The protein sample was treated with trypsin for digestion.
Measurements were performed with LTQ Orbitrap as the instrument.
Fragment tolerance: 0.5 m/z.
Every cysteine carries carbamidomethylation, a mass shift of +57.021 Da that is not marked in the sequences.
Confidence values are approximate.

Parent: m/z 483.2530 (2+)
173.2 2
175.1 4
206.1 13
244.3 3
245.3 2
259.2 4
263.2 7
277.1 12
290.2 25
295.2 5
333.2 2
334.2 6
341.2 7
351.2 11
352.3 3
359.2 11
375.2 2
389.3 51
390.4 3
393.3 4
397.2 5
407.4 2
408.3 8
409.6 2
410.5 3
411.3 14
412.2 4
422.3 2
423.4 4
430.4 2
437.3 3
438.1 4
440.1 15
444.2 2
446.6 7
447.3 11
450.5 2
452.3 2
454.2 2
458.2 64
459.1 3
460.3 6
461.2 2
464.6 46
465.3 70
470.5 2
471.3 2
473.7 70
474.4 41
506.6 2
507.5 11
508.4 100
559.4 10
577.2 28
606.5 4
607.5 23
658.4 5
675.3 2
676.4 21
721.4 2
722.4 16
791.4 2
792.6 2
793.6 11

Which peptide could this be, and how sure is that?
GDADVLVDR[Label:13C(6)] 90%

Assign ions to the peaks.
{"508.4": "y4", "458.2": "b5", "474.4": "precursor-H2O^2", "607.5": "y5", "722.4": "y6", "793.6": "y7", "359.2": "b4", "341.2": "b4-H2O", "244.3": "b3", "459.1": "b5 iso1", "173.2": "b2"}

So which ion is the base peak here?
The peak at m/z 508.4 is assigned to y4, which represents the last 4 residues (LVDR), charge 1+.

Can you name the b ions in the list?
b2, b3, b4 and b5.

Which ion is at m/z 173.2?
Ion: b2. m/z: 173.2. Corresponds to the first 2 residues (GD), charge 1+.